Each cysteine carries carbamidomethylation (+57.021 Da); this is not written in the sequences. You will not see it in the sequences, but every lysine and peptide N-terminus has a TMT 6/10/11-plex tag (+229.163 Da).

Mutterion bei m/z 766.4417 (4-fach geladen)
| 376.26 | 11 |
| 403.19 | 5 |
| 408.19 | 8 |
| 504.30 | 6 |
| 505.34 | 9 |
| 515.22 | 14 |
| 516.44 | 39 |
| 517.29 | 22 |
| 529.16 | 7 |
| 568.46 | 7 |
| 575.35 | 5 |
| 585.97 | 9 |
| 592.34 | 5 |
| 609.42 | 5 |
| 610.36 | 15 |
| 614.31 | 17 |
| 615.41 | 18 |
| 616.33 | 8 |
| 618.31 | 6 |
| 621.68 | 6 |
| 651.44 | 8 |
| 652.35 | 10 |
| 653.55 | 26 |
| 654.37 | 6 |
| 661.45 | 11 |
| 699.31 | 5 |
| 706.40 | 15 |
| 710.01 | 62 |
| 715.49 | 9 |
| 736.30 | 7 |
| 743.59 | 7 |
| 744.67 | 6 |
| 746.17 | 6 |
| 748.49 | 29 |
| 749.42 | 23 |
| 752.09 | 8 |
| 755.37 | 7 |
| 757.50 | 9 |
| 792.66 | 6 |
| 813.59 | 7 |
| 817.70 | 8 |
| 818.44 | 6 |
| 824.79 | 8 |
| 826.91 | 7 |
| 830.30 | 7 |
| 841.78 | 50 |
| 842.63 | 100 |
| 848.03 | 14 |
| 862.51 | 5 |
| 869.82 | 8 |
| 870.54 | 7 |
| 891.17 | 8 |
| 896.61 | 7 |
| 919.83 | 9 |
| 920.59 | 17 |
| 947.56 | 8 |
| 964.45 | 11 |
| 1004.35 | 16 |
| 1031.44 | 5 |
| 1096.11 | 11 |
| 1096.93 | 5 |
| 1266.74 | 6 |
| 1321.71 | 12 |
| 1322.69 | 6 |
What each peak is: -
Suggested sequence: not identified
Precursor neutral mass: 3061.738 Da

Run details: The sample was sourced from Homo sapiens. Conditions of this sample: fraction: 18. The peptides come from proteins digested with trypsin. Spectra were acquired by CID fragmentation; the instrument was Orbitrap Fusion Lumos. Low-resolution MS/MS; allow 0.5 m/z on fragment masses.